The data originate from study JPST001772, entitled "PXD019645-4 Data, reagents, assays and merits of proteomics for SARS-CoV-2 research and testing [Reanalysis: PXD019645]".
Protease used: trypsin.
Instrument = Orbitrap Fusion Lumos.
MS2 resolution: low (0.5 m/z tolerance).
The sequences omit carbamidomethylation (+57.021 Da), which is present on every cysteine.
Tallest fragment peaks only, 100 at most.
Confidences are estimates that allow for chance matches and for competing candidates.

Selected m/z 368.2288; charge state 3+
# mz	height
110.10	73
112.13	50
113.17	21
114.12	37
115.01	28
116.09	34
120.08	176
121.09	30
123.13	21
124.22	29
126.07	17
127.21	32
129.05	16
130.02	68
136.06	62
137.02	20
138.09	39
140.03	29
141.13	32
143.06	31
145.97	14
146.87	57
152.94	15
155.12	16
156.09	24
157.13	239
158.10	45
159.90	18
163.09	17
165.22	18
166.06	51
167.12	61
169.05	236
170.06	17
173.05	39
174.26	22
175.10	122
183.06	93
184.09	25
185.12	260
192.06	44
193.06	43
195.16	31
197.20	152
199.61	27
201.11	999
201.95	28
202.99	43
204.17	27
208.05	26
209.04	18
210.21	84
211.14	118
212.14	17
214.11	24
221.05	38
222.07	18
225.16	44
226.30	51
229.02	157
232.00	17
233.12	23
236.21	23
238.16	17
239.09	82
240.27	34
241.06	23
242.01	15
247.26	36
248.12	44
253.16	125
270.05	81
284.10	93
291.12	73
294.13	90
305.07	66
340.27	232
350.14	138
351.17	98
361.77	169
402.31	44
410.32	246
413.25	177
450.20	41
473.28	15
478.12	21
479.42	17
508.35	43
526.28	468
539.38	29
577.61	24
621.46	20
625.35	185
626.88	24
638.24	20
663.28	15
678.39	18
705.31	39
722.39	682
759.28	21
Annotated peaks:
* 175.10 = y1
* 413.25 = y3
* 526.28 = y4
* 625.35 = y5
* 722.39 = y6
* 361.77 = y6^2
* 410.32 = y7^2
* 185.12 = b2
* 284.10 = b3
* 294.13 = y2-H2O
* 167.12 = b2-H2O
* 110.10 = H immonium
Top hit: LAVPPVLTHR
Reliability: 0.99
Modified residues: none; Backbone bonds with an ion: 7 of 9; Order taken from the database: L1-A2, T8-H9